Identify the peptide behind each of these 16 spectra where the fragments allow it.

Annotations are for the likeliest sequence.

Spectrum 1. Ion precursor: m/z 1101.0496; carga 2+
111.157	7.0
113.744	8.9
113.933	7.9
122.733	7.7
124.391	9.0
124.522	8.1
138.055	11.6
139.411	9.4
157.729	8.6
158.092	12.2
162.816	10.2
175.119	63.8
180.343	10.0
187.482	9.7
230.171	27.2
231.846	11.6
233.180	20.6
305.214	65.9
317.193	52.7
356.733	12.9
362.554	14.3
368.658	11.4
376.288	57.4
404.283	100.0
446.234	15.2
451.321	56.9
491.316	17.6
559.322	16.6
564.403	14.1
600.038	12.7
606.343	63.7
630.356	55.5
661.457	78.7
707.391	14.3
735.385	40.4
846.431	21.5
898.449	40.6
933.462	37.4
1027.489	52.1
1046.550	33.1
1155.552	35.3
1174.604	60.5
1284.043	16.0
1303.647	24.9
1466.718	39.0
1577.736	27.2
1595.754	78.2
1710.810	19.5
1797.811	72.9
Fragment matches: {"y1": 175.119, "y3": 317.193, "y4": 446.234, "y5": 559.322, "y6": 630.356, "y8": 846.431, "y9": 933.462, "y10": 1046.550, "y11": 1174.604, "y12": 1303.647, "y13": 1466.718, "y14": 1595.754, "y16": 1797.811, "b1": 404.283, "b2": 491.316, "b3": 606.343, "b4": 735.385, "b5": 898.449, "b6": 1027.489, "b7": 1155.552, "y1-NH3": 158.092, "y14-H2O": 1577.736, "a1": 376.288, "a4": 707.391, "whole tag": 305.214}
Candidates, best first: {"(+304.21)-VSDEYEQLSSEALEAAR": "very high, 99%"}
Precursor mass error: +1.2 ppm; Bond coverage: 14 of 16

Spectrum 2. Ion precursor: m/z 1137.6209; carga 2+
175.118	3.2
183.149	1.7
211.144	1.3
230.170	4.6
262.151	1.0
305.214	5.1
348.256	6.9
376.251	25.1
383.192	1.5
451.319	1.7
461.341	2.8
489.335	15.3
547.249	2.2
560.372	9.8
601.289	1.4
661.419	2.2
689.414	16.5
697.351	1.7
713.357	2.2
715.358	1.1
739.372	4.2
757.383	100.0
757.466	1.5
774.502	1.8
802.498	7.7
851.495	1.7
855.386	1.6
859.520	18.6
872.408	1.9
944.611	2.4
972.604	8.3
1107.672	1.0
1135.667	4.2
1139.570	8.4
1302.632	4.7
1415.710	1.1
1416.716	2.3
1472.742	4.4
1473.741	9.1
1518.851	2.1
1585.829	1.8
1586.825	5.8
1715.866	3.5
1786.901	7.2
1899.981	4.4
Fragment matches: {"y1": 175.118, "y2": 262.151, "y5": 547.249, "y7": 757.383, "y8": 872.408, "y11": 1139.570, "y12": 1302.632, "y13": 1415.710, "y14": 1472.742, "y15": 1585.829, "b1": 376.251, "b2": 489.335, "b3": 560.372, "b4": 689.414, "b5": 802.498, "b6": 859.520, "b7": 972.604, "b8": 1135.667, "y7-H2O": 739.372, "y8-NH3": 855.386, "a1": 348.256, "a2": 461.341, "a4": 661.419, "a5": 774.502, "a7": 944.611, "a8": 1107.672, "int. PL-CO": 183.149, "int. PL": 211.144, "int. PAVD": 383.192, "whole tag": 305.214}
Candidates, best first: {"(+304.21)-AIAELGIYPAVDPLD(-18.01)STSR": "low, 50%", "(+304.21)-AIAELGIYPAVDPLDS(-18.01)TSR": "very low, 25%", "(+304.21)-AIAELGIYPAVDPLDST(-18.01)SR": "very low, 15%"}
Too few site-determining ions to place the modification firmly.
Protein's organism: Mus musculus

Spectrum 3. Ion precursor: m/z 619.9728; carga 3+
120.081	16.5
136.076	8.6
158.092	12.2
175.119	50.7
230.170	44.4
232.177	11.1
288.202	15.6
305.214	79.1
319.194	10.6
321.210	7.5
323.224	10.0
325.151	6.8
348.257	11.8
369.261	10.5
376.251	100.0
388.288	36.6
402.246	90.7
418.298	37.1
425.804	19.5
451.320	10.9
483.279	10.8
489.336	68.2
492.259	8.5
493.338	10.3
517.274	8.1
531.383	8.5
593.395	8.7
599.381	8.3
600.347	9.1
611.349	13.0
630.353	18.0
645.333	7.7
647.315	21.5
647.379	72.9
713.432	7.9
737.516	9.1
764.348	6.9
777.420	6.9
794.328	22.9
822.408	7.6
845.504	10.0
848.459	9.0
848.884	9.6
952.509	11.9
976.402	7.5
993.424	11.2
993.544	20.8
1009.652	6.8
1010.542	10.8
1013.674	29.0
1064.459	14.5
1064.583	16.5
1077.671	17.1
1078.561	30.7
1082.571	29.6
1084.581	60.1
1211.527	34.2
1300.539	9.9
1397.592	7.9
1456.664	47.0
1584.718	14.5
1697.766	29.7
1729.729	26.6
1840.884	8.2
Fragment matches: {"y1": 175.119, "y4": 402.246, "y5": 517.274, "y6": 645.333, "y7": 794.328, "y9": 993.424, "y10": 1064.459, "y11": 1211.527, "y13": 1397.592, "b3": 647.379, "b6": 993.544, "b7": 1064.583, "b10": 1456.664, "b11++": 764.348, "b12": 1584.718, "y1-NH3": 158.092, "y9-NH3": 976.402, "b3-NH3": 630.353, "b4-NH3": 777.420, "b5-NH3": 848.459, "imm F": 120.081, "whole tag": 305.214}
Candidates, best first: {"[+304.2071]-RADFAQAC[+45.9877]QDAGVR": "high, 90%"}

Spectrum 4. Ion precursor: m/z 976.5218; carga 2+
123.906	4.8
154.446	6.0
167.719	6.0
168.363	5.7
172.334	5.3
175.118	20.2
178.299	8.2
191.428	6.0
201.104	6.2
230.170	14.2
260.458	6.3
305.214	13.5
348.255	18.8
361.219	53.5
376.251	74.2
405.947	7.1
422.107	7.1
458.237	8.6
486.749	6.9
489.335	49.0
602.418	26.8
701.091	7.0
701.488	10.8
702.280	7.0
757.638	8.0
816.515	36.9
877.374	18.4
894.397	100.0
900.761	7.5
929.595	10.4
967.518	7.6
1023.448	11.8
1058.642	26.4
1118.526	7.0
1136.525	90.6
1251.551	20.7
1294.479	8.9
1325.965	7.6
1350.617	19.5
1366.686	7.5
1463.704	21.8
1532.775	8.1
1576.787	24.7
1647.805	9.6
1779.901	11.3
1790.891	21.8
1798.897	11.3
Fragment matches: {"y1": 175.118, "y3": 361.219, "y8": 894.397, "y9": 1023.448, "y10": 1136.525, "y11": 1251.551, "y12": 1350.617, "y13": 1463.704, "y14": 1576.787, "b1": 376.251, "b2": 489.335, "b3": 602.418, "b4": 701.488, "b5": 816.515, "b6": 929.595, "b7": 1058.642, "y4-H2O": 458.237, "y8-NH3": 877.374, "a1": 348.255, "parent-H2O++": 967.518, "whole tag": 305.214}
Candidates, best first: {"(+304.21)-AILVDLEP(+15.99)GTM(+15.99)DSVR": "moderate, 70%"}

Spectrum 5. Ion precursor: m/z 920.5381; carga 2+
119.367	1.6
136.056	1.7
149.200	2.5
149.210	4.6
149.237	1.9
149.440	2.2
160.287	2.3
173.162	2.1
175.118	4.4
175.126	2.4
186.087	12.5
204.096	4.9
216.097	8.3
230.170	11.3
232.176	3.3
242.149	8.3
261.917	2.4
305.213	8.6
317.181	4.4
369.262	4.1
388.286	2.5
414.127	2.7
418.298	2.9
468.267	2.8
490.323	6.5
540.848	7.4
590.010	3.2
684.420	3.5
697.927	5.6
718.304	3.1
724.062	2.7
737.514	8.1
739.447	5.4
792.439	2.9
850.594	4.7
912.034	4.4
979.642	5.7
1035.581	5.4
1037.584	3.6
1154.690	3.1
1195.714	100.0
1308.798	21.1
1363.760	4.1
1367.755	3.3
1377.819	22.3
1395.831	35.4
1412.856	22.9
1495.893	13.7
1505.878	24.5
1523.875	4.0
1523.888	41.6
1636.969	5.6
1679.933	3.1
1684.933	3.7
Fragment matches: {"y2": 204.096, "y3": 317.181, "b1": 737.514, "b2": 850.594, "b3": 979.642, "b5": 1195.714, "b6": 1308.798, "b7": 1395.831, "b8": 1523.888, "b9": 1636.969, "y2-H2O": 186.087, "b7-H2O": 1377.819, "b8-H2O": 1505.878, "a8": 1495.893, "int. SQ": 216.097, "int. QI": 242.149, "whole tag": 305.213}
Candidates, best first: {"(+304.21)-K(+304.21)LETDISQIQG": "very high, 99%"}
Precursor mass error: +1.0 ppm; Bond coverage: 8 of 10

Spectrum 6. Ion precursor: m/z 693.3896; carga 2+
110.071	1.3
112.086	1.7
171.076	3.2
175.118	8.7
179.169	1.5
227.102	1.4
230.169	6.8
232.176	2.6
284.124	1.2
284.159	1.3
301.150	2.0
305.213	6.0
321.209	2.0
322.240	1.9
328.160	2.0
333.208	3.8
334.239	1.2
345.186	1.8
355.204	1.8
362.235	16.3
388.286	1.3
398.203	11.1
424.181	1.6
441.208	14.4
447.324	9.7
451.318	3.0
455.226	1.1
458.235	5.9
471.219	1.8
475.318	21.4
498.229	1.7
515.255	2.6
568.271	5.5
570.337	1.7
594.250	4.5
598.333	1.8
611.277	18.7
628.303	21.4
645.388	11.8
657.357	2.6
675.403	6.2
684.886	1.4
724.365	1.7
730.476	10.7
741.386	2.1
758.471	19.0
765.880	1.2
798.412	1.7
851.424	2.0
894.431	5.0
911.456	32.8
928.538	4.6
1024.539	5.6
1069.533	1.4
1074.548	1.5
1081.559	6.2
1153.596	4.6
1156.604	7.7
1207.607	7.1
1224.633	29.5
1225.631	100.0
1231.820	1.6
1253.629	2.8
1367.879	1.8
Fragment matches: {"y1": 175.118, "y3": 345.186, "y4": 458.235, "y5": 515.255, "y6": 628.303, "y7": 741.386, "y8": 798.412, "y9": 911.456, "y10": 1024.539, "b1": 362.235, "b2": 475.318, "b4": 645.388, "b5": 758.471, "b7": 928.538, "y3-NH3": 328.160, "y4-NH3": 441.208, "y5-NH3": 498.229, "y6-NH3": 611.277, "y7-NH3": 724.365, "y9-NH3": 894.431, "a1": 334.239, "a2": 447.324, "a5": 730.476, "int. P(+15.99)G": 171.076, "int. P(+15.99)P(+15.99)": 227.102, "int. P(+15.99)GP(+15.99)": 284.124, "int. LP(+15.99)G": 284.159, "imm R-NH3": 112.086, "whole tag": 305.213}
Candidates, best first: {"(+304.21)-GLP(+15.99)GLP(+15.99)GP(+15.99)P(+15.99)GR": "moderate, 75%"}

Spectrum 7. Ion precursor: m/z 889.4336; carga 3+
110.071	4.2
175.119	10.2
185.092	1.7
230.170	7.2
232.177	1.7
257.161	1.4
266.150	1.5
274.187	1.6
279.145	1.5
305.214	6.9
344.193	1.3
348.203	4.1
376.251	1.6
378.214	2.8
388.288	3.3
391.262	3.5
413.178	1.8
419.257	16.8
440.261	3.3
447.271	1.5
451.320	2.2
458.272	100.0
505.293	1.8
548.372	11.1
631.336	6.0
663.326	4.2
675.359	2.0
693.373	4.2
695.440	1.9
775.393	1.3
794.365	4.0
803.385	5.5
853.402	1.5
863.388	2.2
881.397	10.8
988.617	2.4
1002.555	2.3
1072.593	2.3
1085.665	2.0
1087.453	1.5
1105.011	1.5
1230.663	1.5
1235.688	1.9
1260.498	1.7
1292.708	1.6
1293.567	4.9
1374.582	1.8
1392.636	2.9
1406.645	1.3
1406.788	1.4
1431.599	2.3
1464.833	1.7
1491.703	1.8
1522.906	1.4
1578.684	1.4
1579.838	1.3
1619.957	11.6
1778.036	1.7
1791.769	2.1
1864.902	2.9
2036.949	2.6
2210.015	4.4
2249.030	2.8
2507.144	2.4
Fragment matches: {"y1": 175.119, "y2": 274.187, "y4": 458.272, "y7": 775.393, "y9": 1087.453, "y11": 1374.582, "y12": 1431.599, "b1": 419.257, "b3": 631.336, "b5": 803.385, "b6": 1235.688, "b7": 1292.708, "b9": 1579.838, "b14++": 1105.011, "y2-NH3": 257.161, "y3-NH3": 344.193, "y4-H2O": 440.261, "y10-NH3": 1260.498, "a1": 391.262, "int. PS": 185.092, "whole tag": 305.214}
Candidates, best first: {"[+304.2071]-NPDGDK[+304.2071]GPW[+3.9949]C[+45.9877]YTTDPSVR": "low, 40%"}

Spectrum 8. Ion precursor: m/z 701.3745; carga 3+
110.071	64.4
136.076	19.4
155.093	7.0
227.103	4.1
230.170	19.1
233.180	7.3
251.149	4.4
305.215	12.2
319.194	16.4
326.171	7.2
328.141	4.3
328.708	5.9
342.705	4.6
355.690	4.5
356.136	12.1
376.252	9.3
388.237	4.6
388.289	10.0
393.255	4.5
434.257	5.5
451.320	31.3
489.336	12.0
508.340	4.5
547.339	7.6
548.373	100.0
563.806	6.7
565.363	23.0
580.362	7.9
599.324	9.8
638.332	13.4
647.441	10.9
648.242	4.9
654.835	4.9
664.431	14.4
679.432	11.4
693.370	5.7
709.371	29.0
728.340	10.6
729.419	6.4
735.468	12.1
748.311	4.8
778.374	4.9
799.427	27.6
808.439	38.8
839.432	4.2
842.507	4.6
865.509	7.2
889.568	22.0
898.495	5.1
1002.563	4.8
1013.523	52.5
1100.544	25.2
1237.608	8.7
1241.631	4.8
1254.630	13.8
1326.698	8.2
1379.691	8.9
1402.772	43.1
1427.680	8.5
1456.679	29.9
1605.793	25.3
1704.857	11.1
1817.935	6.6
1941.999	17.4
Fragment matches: {"y1": 451.320, "y2": 548.373, "y3": 647.441, "y4": 865.509, "y5": 1002.563, "b1": 376.252, "b2": 489.336, "b3": 638.332, "b4": 709.371, "b5": 808.439, "b7": 1100.544, "b8": 1237.608, "b9++": 728.340, "int. HW[+31.9898]-CO": 328.141, "int. HW[+31.9898]": 356.136, "int. YEHW[+31.9898]": 648.242, "imm H": 110.071, "imm Y": 136.076, "whole tag": 305.215}
Candidates, best first: {"[+304.2071]-ALC[+45.9877]AVYEHW[+31.9898]VPK[+304.2071]": "low, 40%"}

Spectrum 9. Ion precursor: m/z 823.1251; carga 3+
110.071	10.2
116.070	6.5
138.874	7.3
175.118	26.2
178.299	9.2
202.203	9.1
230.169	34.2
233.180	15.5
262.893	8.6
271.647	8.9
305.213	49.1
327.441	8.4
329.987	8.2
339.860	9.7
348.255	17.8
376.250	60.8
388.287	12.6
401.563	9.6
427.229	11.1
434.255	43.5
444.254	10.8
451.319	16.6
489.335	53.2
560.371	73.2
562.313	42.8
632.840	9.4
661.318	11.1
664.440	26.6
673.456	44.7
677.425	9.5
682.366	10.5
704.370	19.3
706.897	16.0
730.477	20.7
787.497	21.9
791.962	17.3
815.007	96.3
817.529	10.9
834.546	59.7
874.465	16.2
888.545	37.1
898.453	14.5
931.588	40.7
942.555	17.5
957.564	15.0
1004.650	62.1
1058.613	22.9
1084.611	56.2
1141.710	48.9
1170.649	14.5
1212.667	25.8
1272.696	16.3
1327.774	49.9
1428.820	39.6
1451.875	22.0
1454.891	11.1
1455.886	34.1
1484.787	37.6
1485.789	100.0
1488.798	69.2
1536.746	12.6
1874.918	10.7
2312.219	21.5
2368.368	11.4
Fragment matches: {"y1": 175.118, "y3": 664.440, "y5": 834.546, "y7": 1004.650, "y8": 1141.710, "y10": 1327.774, "y11": 1428.820, "b1": 376.250, "b2": 489.335, "b3": 560.371, "b4": 673.456, "b5": 730.477, "b6": 787.497, "b7": 888.545, "a1": 348.255, "imm H": 110.071, "whole tag": 305.213}
Candidates, best first: {"[+304.2071]-ALALGGTC[+45.9877]TGEHGIGLGK[+304.2071]R picked at isotope +2": "high, 90%"}
Protein's organism: Mus musculus

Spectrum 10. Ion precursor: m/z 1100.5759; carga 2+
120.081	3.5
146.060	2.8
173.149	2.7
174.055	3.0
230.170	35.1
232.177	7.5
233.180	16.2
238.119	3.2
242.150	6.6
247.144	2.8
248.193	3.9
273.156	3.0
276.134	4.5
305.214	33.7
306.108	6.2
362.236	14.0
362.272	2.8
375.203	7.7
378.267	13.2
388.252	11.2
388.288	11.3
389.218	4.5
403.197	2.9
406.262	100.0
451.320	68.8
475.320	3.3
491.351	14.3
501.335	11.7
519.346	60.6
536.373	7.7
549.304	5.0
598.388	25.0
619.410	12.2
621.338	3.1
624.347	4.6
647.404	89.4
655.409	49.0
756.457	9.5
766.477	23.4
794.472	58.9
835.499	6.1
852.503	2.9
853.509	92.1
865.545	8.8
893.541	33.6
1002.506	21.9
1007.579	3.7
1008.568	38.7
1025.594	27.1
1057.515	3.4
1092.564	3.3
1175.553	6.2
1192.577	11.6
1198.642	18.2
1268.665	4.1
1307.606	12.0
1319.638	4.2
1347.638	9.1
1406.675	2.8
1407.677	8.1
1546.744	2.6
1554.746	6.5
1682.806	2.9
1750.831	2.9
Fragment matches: {"y1": 451.320, "y2": 598.388, "y3": 655.409, "y4": 756.457, "y5": 853.509, "y6": 1002.506, "y7": 1192.577, "y8": 1307.606, "y9": 1406.675, "b1": 406.262, "b2": 519.346, "b3": 647.404, "b4": 794.472, "b5": 893.541, "b6": 1008.568, "b7": 1198.642, "b8": 1347.638, "y5-H2O": 835.499, "y7-NH3": 1175.553, "b2-H2O": 501.335, "a1": 378.267, "a2": 491.351, "a3": 619.410, "a4": 766.477, "a5": 865.545, "a8": 1319.638, "int. IQ": 242.150, "int. FV": 247.144, "int. QF": 276.134, "int. DW[+3.9949]": 306.108, "int. QFV": 375.203, "int. IQF": 389.218, "int. PTGF": 403.197, "imm F": 120.081, "whole tag": 305.214}
Candidates, best first: {"[+304.2071]-TIQFVDW[+3.9949]C[+45.9877]PTGFK[+304.2071]": "low, 40%"}

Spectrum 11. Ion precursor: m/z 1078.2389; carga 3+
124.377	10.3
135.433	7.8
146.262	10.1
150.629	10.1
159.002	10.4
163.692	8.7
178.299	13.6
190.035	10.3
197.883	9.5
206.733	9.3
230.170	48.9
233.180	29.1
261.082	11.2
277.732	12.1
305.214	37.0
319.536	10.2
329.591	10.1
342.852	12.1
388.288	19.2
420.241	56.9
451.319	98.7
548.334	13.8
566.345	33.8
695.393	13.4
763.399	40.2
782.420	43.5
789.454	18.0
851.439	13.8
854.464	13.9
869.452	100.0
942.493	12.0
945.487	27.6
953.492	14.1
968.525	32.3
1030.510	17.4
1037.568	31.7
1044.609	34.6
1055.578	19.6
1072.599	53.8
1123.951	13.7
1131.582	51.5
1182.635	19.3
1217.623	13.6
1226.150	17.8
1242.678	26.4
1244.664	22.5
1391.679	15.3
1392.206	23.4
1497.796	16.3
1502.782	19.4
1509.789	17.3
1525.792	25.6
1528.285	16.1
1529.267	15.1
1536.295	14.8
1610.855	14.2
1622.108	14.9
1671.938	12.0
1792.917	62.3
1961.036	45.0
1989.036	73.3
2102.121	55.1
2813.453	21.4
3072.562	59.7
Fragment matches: {"y1": 451.319, "y2": 566.345, "y3": 695.393, "y4": 782.420, "y5": 869.452, "y6": 968.525, "y7": 1131.582, "y8": 1244.664, "y11": 1497.796, "y12": 1610.855, "y13++": 854.464, "y25": 2813.453, "b1": 420.241, "b5": 789.454, "b8": 1072.599, "b10": 1242.678, "b13": 1525.792, "b13++": 763.399, "b16": 1792.917, "b17++": 945.487, "b18": 1989.036, "b19": 2102.121, "b21++": 1182.635, "b22++": 1226.150, "b25++": 1391.679, "y5-H2O": 851.439, "b7-NH3": 942.493, "b8-NH3": 1055.578, "b22-NH3++": 1217.623, "a3": 548.334, "a8": 1044.609, "a18": 1961.036, "whole tag": 305.214}
Candidates, best first: {"(+304.21)-DGVGRP(+15.99)GLP(+15.99)GP(+15.99)P(+15.99)GPP(+15.99)GPVIYVSSEDK(+304.21)": "moderate, 70%"}

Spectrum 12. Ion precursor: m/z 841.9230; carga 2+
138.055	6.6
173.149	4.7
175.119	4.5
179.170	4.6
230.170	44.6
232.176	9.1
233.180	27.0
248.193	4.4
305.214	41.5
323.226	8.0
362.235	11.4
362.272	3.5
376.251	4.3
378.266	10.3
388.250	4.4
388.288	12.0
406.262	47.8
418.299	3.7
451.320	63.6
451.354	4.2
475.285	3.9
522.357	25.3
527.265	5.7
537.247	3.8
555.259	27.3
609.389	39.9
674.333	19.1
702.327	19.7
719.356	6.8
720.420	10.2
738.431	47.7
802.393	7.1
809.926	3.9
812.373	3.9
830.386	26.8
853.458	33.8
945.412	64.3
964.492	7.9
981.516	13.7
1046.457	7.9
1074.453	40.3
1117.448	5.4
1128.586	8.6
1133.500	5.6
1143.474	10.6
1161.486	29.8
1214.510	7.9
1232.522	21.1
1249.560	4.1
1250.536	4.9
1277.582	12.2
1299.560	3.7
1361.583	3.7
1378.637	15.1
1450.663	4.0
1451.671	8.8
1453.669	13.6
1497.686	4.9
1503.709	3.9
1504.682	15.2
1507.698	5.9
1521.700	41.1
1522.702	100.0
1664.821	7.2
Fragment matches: {"y1": 451.320, "y2": 522.357, "y3": 609.389, "y4": 738.431, "y5": 853.458, "y6": 981.516, "y7": 1128.586, "y8": 1277.582, "b1": 406.262, "b2": 555.259, "b3": 702.327, "b4": 830.386, "b5": 945.412, "b6": 1074.453, "b7": 1161.486, "b8": 1232.522, "y4-H2O": 720.420, "y6-NH3": 964.492, "b2-H2O": 537.247, "b4-H2O": 812.373, "b7-H2O": 1143.474, "b8-H2O": 1214.510, "a1": 378.266, "a2": 527.265, "a3": 674.333, "a4": 802.393, "a6": 1046.457, "a7": 1133.500, "whole tag": 305.214}
Candidates, best first: {"[+304.2071]-TC[+45.9877]FQDESAK[+304.2071]": "high, 90%"}
Protein's organism: Mus musculus

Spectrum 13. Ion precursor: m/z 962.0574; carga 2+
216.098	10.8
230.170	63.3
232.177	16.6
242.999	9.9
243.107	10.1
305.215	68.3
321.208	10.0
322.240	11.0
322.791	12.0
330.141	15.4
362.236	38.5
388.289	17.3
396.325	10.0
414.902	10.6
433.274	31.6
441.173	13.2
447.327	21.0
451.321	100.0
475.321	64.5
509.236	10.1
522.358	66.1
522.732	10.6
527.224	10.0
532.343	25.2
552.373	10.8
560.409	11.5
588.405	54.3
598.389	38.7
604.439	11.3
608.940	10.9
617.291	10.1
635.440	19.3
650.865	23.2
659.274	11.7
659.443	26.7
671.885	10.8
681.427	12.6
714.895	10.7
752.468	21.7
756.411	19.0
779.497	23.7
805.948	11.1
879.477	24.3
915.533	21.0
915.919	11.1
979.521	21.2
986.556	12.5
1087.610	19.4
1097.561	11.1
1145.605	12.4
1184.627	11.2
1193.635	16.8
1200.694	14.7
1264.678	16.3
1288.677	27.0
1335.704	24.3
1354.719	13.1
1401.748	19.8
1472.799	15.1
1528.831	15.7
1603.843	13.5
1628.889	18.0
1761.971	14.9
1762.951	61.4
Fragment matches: {"y1": 451.321, "y2": 522.358, "y3": 635.440, "y5": 779.497, "y9": 1193.635, "y10": 1264.678, "y11": 1335.704, "b1": 362.236, "b2": 475.321, "b3": 588.405, "b4": 659.443, "b11": 1288.677, "b12": 1401.748, "b13": 1472.799, "a2": 447.327, "a3": 560.409, "whole tag": 305.215}
Candidates, best first: {"(+304.21)-GILAAD(-18.01)ESTGSIAK(+304.21)": "very low, 35%", "(+304.21)-GILAADE(-18.01)STGSIAK(+304.21)": "very low, 20%", "(+304.21)-GILAADES(-18.01)TGSIAK(+304.21)": "very low, 20%", "(+304.21)-GILAADEST(-18.01)GSIAK(+304.21)": "very low, 10%"}
Too few site-determining ions to place the modification firmly.

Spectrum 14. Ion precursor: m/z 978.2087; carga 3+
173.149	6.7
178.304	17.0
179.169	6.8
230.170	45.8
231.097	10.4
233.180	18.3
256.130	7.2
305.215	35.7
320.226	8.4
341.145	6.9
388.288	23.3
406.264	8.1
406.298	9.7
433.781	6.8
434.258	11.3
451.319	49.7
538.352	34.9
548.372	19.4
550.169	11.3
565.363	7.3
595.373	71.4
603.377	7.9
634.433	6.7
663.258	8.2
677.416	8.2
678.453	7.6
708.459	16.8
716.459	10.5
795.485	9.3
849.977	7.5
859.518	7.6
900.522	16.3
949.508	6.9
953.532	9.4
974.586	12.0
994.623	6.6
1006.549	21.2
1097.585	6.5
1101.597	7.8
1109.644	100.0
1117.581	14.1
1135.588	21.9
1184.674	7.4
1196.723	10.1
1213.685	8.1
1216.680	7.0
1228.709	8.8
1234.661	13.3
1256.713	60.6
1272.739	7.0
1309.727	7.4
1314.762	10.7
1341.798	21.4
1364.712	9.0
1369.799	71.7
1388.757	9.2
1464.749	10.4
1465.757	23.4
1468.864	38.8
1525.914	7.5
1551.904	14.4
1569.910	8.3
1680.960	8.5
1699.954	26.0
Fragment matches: {"y1": 451.319, "y2": 538.352, "y3": 595.373, "y4": 708.459, "y5": 795.485, "y8": 1006.549, "y9": 1135.588, "y10": 1234.661, "y12": 1464.749, "b1": 434.258, "b2++": 433.781, "b4": 994.623, "b5": 1109.644, "b6": 1256.713, "b7": 1369.799, "b8": 1468.864, "b9": 1569.910, "b10++": 849.977, "y9-H2O": 1117.581, "b9-H2O": 1551.904, "b10-H2O": 1680.960, "a1": 406.264, "a7": 1341.798, "int. TE": 231.097, "whole tag": 305.215}
Candidates, best first: {"(+304.21)-EK(+304.21)GADFLVTEVEN(-17.03)GGSLGSK(+304.21)": "moderate, 70%"}

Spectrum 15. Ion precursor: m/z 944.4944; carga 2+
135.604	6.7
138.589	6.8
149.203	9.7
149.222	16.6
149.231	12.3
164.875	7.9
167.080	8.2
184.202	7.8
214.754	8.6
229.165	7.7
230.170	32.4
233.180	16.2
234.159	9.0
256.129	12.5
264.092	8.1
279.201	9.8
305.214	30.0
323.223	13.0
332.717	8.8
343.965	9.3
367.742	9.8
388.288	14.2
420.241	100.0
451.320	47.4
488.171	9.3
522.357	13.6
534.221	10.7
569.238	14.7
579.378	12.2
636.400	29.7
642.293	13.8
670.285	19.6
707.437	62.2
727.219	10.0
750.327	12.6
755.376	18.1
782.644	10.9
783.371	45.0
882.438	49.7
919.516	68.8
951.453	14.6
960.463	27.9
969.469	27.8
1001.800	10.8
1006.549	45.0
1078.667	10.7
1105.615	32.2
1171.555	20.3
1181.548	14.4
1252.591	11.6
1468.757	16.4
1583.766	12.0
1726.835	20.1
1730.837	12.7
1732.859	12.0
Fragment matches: {"y1": 451.320, "y2": 522.357, "y3": 579.378, "y4": 636.400, "y5": 707.437, "y7": 919.516, "y8": 1006.549, "y9": 1105.615, "y12": 1468.757, "b1": 420.241, "b2": 569.238, "b3": 670.285, "b4": 783.371, "b5": 882.438, "b6": 969.469, "b8": 1181.548, "b9": 1252.591, "b6-H2O": 951.453, "a3": 642.293, "a4": 755.376, "whole tag": 305.214}
Candidates, best first: {"[+304.2071]-N[+0.9840]C[+45.9877]TIVSPDAGGAK[+304.2071]": "high, 90%"}

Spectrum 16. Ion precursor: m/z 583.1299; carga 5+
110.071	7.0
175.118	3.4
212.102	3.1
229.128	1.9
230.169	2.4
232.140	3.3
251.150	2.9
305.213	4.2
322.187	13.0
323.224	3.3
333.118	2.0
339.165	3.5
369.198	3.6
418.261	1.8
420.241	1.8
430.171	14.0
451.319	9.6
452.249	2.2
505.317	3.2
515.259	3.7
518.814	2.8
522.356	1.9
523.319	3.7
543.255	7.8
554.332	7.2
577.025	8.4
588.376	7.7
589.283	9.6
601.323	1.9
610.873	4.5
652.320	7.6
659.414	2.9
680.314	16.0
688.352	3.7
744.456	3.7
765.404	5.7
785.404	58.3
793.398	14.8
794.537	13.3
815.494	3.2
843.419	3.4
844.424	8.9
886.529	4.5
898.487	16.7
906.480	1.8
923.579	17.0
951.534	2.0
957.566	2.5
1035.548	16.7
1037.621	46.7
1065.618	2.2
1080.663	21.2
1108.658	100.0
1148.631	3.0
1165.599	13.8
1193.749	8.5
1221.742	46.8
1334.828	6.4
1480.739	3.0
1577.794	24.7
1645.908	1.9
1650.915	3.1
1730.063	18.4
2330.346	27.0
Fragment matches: {"y1": 175.118, "y2": 232.140, "y3": 369.198, "y5": 589.283, "y6": 688.352, "y7": 785.404, "y8": 898.487, "y9": 1035.548, "y10": 1148.631, "y12": 1480.739, "y13": 1577.794, "b2": 794.537, "b3": 923.579, "b4": 1037.621, "b5": 1108.658, "b6": 1221.742, "b7": 1334.828, "a5": 1080.663, "a6": 1193.749, "int. PN": 212.102, "int. LH": 251.150, "int. NW(+31.99)": 333.118, "int. PNW(+31.99)": 430.171, "int. LPNW(+31.99)": 543.255, "int. PNW(+31.99)LH": 680.314, "int. PNW(+31.99)LHL": 793.398, "imm H": 110.071, "whole tag": 305.213}
Candidates, best first: {"(+304.21)-GK(+304.21)ENALLPNW(+31.99)LHLPVGYHGR": "high, 85%"}
Precursor mass error: +0.6 ppm; Bond coverage: 16 of 19; Protein's organism: Mus musculus

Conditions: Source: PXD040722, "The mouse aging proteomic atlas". Taxonomy: Mus musculus. Proteomic atlas of aging across eight mouse tissues (aorta, brain, heart, kidney, liver, lung, gastrocnemius muscle, abdominal skin) from male mice aged 6, 15, 24 and 30 months, with 4 biological replicates per age. Whole-tissue lysates and, for five tissues, a low-soluble protein-enriched fraction were analysed with TMT16plex labelling, so each multiplexed run combines all ages. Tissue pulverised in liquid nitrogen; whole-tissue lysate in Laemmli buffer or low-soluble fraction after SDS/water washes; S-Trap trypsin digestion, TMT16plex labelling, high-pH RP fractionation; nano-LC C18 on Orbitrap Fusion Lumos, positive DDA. Proteins were subjected to digestion with trypsin. The instrument in this experiment was Orbitrap Fusion Lumos.